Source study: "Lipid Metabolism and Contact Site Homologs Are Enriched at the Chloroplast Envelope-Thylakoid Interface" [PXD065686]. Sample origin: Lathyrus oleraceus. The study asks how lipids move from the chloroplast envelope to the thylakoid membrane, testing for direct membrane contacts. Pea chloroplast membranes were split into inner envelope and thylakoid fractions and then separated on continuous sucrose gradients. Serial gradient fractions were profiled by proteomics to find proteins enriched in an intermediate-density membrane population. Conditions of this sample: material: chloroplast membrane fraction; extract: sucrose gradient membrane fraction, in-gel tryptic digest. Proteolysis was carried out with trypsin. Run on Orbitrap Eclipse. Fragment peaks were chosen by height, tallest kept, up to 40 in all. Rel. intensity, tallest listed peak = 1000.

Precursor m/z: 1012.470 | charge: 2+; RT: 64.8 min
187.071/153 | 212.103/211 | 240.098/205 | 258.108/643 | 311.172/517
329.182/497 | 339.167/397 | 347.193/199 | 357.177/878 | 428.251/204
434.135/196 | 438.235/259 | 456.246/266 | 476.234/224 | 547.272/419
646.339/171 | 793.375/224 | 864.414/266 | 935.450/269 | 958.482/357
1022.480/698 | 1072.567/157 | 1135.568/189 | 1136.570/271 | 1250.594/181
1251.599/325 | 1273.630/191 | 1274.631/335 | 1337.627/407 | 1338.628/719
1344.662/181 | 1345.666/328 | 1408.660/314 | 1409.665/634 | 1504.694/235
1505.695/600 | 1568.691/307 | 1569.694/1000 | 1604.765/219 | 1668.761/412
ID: EGAVVC(+57.02)ASDISAAM(+15.99)VAEAEK
ID confidence: firm, 99%
Matched intensity: 60%
Cleavages seen: 16 of 19
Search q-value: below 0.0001
Residues the ladder does not order: E1-G2, A18-K20
Peak annotations:
m/z 347.193: y3
m/z 476.234: y4
m/z 547.272: y5
m/z 646.339: y6
m/z 793.375: y7
m/z 864.414: y8
m/z 935.450: y9
m/z 1022.480: y10
m/z 1135.568: y11
m/z 1250.594: y12
m/z 1337.627: y13
m/z 1408.660: y14
m/z 1568.691: y15
m/z 187.071: b2
m/z 258.108: b3
m/z 357.177: b4
m/z 456.246: b5
m/z 329.182: y3-18
m/z 958.482: y10-64
m/z 1273.630: y13-64
m/z 1344.662: y14-64
m/z 1504.694: y15-64
m/z 240.098: b3-18
m/z 339.167: b4-18
m/z 438.235: b5-18
m/z 428.251: a5
m/z 434.135: internal-C(+57.02)ASD